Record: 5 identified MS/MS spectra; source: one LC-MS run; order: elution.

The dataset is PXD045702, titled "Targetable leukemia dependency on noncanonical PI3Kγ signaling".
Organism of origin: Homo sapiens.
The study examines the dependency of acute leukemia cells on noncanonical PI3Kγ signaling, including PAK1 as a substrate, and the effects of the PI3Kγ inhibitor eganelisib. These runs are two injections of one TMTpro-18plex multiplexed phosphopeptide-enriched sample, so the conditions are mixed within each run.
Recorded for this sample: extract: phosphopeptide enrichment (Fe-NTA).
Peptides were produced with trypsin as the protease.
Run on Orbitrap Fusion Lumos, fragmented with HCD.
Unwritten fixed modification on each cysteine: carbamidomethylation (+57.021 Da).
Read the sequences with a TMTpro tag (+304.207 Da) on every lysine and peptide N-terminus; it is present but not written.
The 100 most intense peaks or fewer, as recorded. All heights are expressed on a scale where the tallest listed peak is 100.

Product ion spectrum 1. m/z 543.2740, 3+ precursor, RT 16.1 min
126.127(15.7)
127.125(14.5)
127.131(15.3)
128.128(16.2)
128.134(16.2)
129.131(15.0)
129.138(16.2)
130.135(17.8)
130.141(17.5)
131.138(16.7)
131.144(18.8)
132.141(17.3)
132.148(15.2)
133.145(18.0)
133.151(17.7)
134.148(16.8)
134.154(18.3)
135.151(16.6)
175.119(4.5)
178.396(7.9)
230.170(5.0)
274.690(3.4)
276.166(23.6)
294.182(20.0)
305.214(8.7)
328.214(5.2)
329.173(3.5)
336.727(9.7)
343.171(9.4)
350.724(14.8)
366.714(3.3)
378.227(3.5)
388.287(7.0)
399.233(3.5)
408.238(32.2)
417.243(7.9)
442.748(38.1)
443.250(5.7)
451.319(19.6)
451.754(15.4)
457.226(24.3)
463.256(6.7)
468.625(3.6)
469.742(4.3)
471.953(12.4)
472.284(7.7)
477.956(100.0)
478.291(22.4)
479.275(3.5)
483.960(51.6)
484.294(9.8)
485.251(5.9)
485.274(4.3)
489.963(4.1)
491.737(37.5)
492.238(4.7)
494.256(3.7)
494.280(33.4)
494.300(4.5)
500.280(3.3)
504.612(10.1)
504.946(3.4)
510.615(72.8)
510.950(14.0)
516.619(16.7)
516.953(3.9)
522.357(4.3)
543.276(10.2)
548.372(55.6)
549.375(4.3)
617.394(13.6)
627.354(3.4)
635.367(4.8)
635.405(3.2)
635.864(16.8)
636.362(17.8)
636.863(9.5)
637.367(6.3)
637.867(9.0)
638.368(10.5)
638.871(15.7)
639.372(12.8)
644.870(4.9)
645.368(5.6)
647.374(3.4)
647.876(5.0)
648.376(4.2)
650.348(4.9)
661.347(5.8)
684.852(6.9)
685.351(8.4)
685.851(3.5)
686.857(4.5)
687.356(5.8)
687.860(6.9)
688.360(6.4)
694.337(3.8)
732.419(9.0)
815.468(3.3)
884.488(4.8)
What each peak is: [(510.62, "p-98^3+"), (548.37, "y2"), (491.74, "b6-98^2+"), (408.24, "b5-98^2+"), (457.23, "b5^2+"), (294.18, "b3-98^2+"), (451.32, "y1"), (131.14, "reporter"), (134.15, "reporter"), (133.15, "reporter"), (130.14, "reporter"), (133.15, "reporter"), (130.14, "reporter"), (132.14, "reporter"), (134.15, "reporter"), (131.14, "reporter"), (135.15, "reporter"), (128.13, "reporter"), (128.13, "reporter"), (129.14, "reporter"), (126.13, "reporter"), (127.13, "reporter"), (132.15, "reporter"), (129.13, "reporter"), (350.72, "b4-98^2+"), (127.13, "reporter"), (510.95, "p-98^3+ isotope"), (617.39, "y3-98"), (543.28, "p^3+"), (343.17, "b3^2+"), (732.42, "y4-98"), (305.21, "intact tag"), (492.24, "b6-98^2+ isotope"), (549.38, "y2 isotope"), (274.69, "y2^2+"), (815.47, "b5-98"), (366.71, "y4-98^2+")]
Best hit: RGS(+79.97)IDS(+79.97)PK
Conf.: near certain, 99%
Bonds covered: 4 of 7
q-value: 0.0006
From protein: Zinc finger protein 40 (HIVEP1, P15822)
Residues: 777-784
Species: Homo sapiens
Order taken from the database: R1-S3, I4-D5

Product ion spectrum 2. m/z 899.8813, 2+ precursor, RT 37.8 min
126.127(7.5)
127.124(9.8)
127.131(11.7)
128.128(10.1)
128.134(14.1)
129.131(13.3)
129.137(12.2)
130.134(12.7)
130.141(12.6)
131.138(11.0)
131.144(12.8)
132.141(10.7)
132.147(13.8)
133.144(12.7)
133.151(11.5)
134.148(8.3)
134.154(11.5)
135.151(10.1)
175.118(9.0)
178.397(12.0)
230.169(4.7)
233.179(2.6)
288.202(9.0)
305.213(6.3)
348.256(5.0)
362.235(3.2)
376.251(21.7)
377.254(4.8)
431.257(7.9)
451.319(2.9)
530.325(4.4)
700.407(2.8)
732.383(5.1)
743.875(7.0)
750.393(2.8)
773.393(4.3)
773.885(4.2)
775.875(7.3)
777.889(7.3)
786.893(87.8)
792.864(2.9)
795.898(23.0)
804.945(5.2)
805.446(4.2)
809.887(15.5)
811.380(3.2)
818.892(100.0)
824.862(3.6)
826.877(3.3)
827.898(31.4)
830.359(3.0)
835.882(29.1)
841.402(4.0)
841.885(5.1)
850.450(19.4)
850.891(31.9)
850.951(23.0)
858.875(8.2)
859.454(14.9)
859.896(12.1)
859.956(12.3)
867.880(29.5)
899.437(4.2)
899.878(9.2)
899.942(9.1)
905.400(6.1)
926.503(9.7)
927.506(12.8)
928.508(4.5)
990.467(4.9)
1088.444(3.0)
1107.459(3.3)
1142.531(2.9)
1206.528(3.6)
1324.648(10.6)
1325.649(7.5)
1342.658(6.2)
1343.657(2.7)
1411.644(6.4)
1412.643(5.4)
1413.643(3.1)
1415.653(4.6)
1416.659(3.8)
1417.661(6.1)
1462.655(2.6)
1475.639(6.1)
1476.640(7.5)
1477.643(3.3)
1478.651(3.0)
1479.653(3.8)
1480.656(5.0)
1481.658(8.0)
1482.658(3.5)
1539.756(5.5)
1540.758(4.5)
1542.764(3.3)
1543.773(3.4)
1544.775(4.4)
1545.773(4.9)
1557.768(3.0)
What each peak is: [(850.89, "p-98^2+"), (867.88, "p-64^2+"), (128.13, "reporter"), (132.15, "reporter"), (129.13, "reporter"), (131.14, "reporter"), (133.14, "reporter"), (130.13, "reporter"), (130.14, "reporter"), (129.14, "reporter"), (127.13, "reporter"), (133.15, "reporter"), (134.15, "reporter"), (131.14, "reporter"), (132.14, "reporter"), (135.15, "reporter"), (128.13, "reporter"), (127.12, "reporter"), (899.88, "p^2+"), (175.12, "y1"), (288.20, "y2"), (134.15, "reporter"), (431.26, "b2-98"), (126.13, "reporter"), (305.21, "intact tag"), (905.40, "y7-64"), (732.38, "b5-98"), (990.47, "b7-98"), (530.33, "b3-98"), (1206.53, "y10-64"), (1107.46, "y9-64"), (362.24, "b1"), (1088.44, "b7"), (830.36, "b5")]
Best hit: GS(+79.97)VSDEEM(+15.99)M(+15.99)ELR
Conf.: very likely, 85%
Not ruled out: GSVS(+79.97)DEEM(+15.99)M(+15.99)ELR (long shot, 5%)
Too few site-determining ions to place the modification firmly.
Bonds covered: 5 of 11
From protein: Plastin-2 (LCP1, P13796)
Residues: 4-15
Species: Homo sapiens
Order taken from the database: S2-D5, M8-E10

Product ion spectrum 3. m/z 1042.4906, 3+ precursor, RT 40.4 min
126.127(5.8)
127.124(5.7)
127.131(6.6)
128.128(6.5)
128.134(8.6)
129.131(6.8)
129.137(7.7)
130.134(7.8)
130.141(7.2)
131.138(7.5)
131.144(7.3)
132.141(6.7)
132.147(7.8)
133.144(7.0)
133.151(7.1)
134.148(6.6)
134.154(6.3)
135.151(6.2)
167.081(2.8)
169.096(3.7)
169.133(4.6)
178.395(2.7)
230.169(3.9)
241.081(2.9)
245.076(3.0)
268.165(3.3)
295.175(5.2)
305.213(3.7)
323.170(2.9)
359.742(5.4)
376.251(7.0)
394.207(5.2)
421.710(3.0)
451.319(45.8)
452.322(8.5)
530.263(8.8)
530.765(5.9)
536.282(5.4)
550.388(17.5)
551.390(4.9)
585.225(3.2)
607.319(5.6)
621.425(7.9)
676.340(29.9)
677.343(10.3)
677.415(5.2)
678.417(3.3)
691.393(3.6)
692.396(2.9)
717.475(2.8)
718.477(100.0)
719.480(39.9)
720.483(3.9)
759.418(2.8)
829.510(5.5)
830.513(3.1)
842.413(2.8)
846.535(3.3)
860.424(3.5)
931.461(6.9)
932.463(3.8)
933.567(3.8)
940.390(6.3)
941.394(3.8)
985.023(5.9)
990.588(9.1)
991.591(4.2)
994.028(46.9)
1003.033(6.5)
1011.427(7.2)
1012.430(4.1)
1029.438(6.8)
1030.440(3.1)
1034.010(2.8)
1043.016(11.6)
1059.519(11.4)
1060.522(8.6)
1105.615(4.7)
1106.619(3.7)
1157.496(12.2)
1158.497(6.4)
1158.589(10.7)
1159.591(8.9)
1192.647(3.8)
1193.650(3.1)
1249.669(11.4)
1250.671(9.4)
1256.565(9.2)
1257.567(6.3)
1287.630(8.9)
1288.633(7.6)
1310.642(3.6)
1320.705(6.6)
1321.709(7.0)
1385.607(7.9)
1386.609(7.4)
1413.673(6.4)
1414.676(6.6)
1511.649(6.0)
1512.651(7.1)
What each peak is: [(718.48, "y4"), (451.32, "y1"), (719.48, "y4 isotope"), (676.34, "b4-98"), (550.39, "y2"), (1157.50, "b8"), (1059.52, "b8-98"), (1249.67, "y10"), (1158.59, "b9-98"), (677.34, "b4-98 isotope"), (1250.67, "y10 isotope"), (1256.57, "b9"), (990.59, "y7"), (1159.59, "b9-98 isotope"), (1287.63, "b10-98"), (128.13, "reporter"), (1060.52, "b8-98 isotope"), (452.32, "y1 isotope"), (621.43, "y3"), (1385.61, "b10"), (130.13, "reporter"), (132.15, "reporter"), (129.14, "reporter"), (1288.63, "b10-98 isotope"), (131.14, "reporter"), (1386.61, "b10 isotope"), (131.14, "reporter"), (130.14, "reporter"), (1011.43, "b7-18"), (1512.65, "b12-98 isotope"), (133.15, "reporter"), (376.25, "b1"), (133.14, "reporter"), (1321.71, "y11 isotope"), (931.46, "b7-98"), (129.13, "reporter"), (1029.44, "b7"), (132.14, "reporter"), (1320.71, "y11"), (134.15, "reporter"), (127.13, "reporter"), (128.13, "reporter"), (1158.50, "b8 isotope"), (940.39, "b6-18"), (134.15, "reporter"), (1257.57, "b9 isotope"), (135.15, "reporter"), (1511.65, "b12-98"), (126.13, "reporter"), (127.12, "reporter"), (607.32, "b3"), (829.51, "y5-17"), (359.74, "y4^2+"), (536.28, "b2"), (551.39, "y2 isotope"), (1105.62, "y8"), (991.59, "y7 isotope"), (1012.43, "b7-18 isotope"), (720.48, "y4 2nd isotope"), (932.46, "b7-98 isotope"), (1192.65, "y9"), (933.57, "y6"), (941.39, "b6-18 isotope"), (305.21, "intact tag"), (1106.62, "y8 isotope"), (169.10, "internal-PA"), (860.42, "b6-98"), (268.17, "internal-PVA"), (846.54, "y5"), (1030.44, "b7 isotope"), (1193.65, "y9 isotope"), (830.51, "y5-17 isotope"), (842.41, "y14^2+")]
Best hit: ACAS(+79.97)PSAQVEGS(+79.97)PVAGSDGSQPAVK
Conf.: near certain, 99%
Bonds covered: 19 of 24
From protein: Leucine-rich repeat and WD repeat-containing protein 1 (LRWD1, Q9UFC0)
Residues: 248-272
Species: Homo sapiens
Order taken from the database: S4-A7, S12-V14

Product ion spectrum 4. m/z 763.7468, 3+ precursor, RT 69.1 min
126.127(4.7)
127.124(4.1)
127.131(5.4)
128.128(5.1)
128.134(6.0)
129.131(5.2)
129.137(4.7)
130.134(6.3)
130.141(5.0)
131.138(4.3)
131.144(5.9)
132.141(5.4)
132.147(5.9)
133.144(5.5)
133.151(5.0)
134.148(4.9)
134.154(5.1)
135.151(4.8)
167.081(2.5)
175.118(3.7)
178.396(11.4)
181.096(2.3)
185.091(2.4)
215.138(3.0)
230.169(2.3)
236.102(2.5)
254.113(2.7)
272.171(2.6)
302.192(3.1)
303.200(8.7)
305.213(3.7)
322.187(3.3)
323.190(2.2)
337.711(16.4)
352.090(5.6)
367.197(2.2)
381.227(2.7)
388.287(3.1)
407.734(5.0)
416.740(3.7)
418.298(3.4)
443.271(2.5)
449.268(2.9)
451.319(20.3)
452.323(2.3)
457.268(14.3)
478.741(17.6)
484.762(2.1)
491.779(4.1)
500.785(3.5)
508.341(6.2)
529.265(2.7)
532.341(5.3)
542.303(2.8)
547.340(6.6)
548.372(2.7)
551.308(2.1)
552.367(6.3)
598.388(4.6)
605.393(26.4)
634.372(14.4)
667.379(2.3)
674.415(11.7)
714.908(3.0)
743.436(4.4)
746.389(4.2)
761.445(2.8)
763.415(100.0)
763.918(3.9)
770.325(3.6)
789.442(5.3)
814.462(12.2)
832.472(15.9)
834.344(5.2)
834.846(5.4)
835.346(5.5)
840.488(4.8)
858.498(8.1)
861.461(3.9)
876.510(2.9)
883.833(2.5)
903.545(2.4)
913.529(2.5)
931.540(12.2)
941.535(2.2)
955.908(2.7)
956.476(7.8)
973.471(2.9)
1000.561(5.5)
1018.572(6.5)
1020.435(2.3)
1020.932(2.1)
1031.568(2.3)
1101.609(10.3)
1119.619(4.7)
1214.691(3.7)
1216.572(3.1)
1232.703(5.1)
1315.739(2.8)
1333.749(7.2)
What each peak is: [(605.39, "y3"), (451.32, "y1"), (478.74, "y6^2+"), (337.71, "y4-98^2+"), (832.47, "b5"), (634.37, "b3"), (814.46, "b5-18"), (931.54, "b6"), (674.42, "y4-98"), (1101.61, "b8-18"), (303.20, "y3^2+"), (858.50, "y6-98"), (956.48, "y6"), (1333.75, "b10"), (547.34, "b2"), (1018.57, "b7"), (130.13, "reporter"), (508.34, "y2"), (128.13, "reporter"), (132.15, "reporter"), (131.14, "reporter"), (352.09, "internal-PSS(+79.97)"), (1000.56, "b7-18"), (133.14, "reporter"), (127.13, "reporter"), (132.14, "reporter"), (129.13, "reporter"), (128.13, "reporter"), (134.15, "reporter"), (1232.70, "b9"), (130.14, "reporter"), (133.15, "reporter"), (134.15, "reporter"), (135.15, "reporter"), (1119.62, "b8"), (126.13, "reporter"), (129.14, "reporter"), (131.14, "reporter"), (127.12, "reporter"), (1214.69, "b9-18"), (305.21, "intact tag"), (418.30, "b1"), (215.14, "internal-TL"), (761.45, "y5-98"), (1315.74, "b10-18"), (381.23, "y5-98^2+"), (529.27, "y7^2+"), (913.53, "b6-18"), (167.08, "internal-SP-18"), (903.55, "a6"), (185.09, "internal-SP"), (452.32, "y1 isotope")]
Best hit: LESPTVSTLTPSS(+79.97)PGK
Conf.: near certain, 98%
Bonds covered: 12 of 15
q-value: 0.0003
From protein: Pyrroline-5-carboxylate reductase 2 (PYCR2, Q96C36)
Residues: 292-307
Species: Homo sapiens
Order taken from the database: P4-T5, P11-S13

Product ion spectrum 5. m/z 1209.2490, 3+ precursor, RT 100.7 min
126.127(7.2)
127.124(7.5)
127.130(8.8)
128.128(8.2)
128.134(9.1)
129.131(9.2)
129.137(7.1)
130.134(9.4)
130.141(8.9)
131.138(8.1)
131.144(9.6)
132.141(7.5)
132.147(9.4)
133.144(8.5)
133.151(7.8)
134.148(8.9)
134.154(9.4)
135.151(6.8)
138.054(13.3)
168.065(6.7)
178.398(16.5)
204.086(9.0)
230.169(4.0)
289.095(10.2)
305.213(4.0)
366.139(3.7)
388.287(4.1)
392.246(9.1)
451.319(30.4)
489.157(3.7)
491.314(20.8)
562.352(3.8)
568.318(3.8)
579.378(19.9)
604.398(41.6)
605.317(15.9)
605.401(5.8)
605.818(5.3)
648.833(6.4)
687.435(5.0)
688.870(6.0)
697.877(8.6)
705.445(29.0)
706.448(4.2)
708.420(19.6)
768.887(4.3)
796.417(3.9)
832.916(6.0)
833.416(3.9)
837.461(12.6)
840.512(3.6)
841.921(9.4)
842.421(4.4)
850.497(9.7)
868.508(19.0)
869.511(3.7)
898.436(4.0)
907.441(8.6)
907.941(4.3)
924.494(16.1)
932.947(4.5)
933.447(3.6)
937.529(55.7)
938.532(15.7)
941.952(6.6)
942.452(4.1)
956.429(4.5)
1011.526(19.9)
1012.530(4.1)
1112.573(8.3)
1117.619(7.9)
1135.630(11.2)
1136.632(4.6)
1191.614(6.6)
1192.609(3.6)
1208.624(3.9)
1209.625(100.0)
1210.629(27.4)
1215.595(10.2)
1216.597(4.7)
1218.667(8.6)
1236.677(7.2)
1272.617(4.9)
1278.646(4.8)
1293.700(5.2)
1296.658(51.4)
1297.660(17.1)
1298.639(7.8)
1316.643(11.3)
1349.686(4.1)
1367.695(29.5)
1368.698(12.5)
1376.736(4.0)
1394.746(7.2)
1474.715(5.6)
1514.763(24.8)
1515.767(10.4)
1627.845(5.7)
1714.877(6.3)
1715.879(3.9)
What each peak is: [(937.53, "b6-98"), (1296.66, "y9"), (604.40, "b3"), (451.32, "y1"), (1367.70, "y10"), (705.45, "b4"), (1514.76, "y11"), (491.31, "b2"), (579.38, "y2"), (1011.53, "y6"), (708.42, "y3"), (868.51, "b5"), (1297.66, "y9 isotope"), (924.49, "y5"), (605.32, "y8^2+"), (938.53, "b6-98 isotope"), (837.46, "y4"), (1368.70, "y10 isotope"), (1316.64, "b9-18"), (1135.63, "b8-98"), (1515.77, "y11 isotope"), (289.10, "internal-CQ"), (1215.60, "b8-18"), (850.50, "b5-18"), (131.14, "reporter"), (130.13, "reporter"), (132.15, "reporter"), (134.15, "reporter"), (129.13, "reporter"), (128.13, "reporter"), (392.25, "b1"), (134.15, "reporter"), (130.14, "reporter"), (127.13, "reporter"), (133.14, "reporter"), (1112.57, "y7"), (128.13, "reporter"), (131.14, "reporter"), (133.15, "reporter"), (127.12, "reporter"), (132.14, "reporter"), (126.13, "reporter"), (1236.68, "b9-98"), (1394.75, "b11-98"), (129.14, "reporter"), (135.15, "reporter"), (1191.61, "y8-18"), (648.83, "y9^2+"), (1714.88, "y13"), (605.40, "b3 isotope"), (1627.85, "y12"), (1474.72, "b11-18"), (605.82, "y8^2+ isotope"), (1293.70, "b10-98"), (687.44, "b4-18"), (1278.65, "y9-18"), (1216.60, "b8-18 isotope"), (1136.63, "b8-98 isotope"), (706.45, "b4 isotope"), (1012.53, "y6 isotope"), (1349.69, "y10-18"), (305.21, "intact tag"), (1715.88, "y13 isotope"), (562.35, "y2-17"), (869.51, "b5 isotope"), (1192.61, "y8-18 isotope"), (840.51, "a5")]
Best hit: SVITYS(+79.97)PTTGTCQMSLFASPTSSEEQK
Conf.: very likely, 95%
Bonds covered: 18 of 26
From protein: Centromere protein R (ITGB3BP, Q13352)
Residues: 28-54
Species: Homo sapiens
Order taken from the database: S6-M14